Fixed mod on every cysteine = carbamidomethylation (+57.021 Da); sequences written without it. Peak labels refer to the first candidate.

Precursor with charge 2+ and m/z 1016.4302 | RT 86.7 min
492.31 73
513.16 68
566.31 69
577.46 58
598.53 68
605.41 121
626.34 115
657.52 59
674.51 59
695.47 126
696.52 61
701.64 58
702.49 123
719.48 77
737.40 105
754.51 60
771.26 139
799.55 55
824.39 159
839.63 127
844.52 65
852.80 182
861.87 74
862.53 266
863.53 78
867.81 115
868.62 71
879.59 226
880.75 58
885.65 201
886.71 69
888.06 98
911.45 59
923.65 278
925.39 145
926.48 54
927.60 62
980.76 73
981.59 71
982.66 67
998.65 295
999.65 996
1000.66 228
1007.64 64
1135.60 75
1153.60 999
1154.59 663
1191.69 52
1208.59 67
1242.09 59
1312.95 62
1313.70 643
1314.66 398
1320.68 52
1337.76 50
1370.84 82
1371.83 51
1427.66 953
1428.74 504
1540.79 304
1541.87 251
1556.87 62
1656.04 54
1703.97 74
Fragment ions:
- 566.31: y4
- 695.47: y5 +E
- 824.39: y6 +E
- 925.39: y7 +T
- 1153.60: y9 +PM
- 1313.70: y10 +C
- 657.52: y10²⁺
- 1427.66: y11 +N
- 1540.79: y12 +L
- 771.26: y12²⁺
- 1703.97: y13 +Y
- 852.80: y13²⁺
- 888.06: y14²⁺ +A
- 923.65: y15²⁺ +A
- 492.31: b5
- 605.41: b6 +L
- 719.48: b7 +N
- 879.59: b8 +C
- 1208.59: b11 +PMT
- 1337.76: b12 +E
- 1135.60: y9-H2O
- 702.49: b7-NH3
- 862.53: b8-NH3
- 1191.69: b11-NH3
- 1320.68: b12-NH3
- 1007.64: p-H2O²⁺
- 696.52: y5+i
- 863.53: b8-NH3+i
- 880.75: b8+i
- 926.48: y7+i
- 1154.59: y9+i
- 1314.66: y10+i
- 1428.74: y11+i
- 1541.87: y12+i
Call: GEAAYLNCPMTEEEFDR
Confidence in the match: very likely
Theoretical neutral mass: 2030.8350 Da; Precursor mass error: +5.3 ppm; Intensity explained: 68%; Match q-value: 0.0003; Protein: Methylenetetrahydrofolate--tRNA-(uracil-5-)-methyltransferase TrmFO (trmFO, P39815); Organism: Bacillus subtilis; Order taken from the database: G1-E2, P9-M10, E14-R17

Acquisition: The material is from Bacillus subtilis subsp. subtilis str. 168. Conditions of this sample: strain: 168 trp+; material: cells; extract: trypsin digest; method: LTQ Orbitrap Elite, CID. enzyme=trypsin. Ion dissociation was performed by CID. Fragment m/z values are accurate only to about 0.5.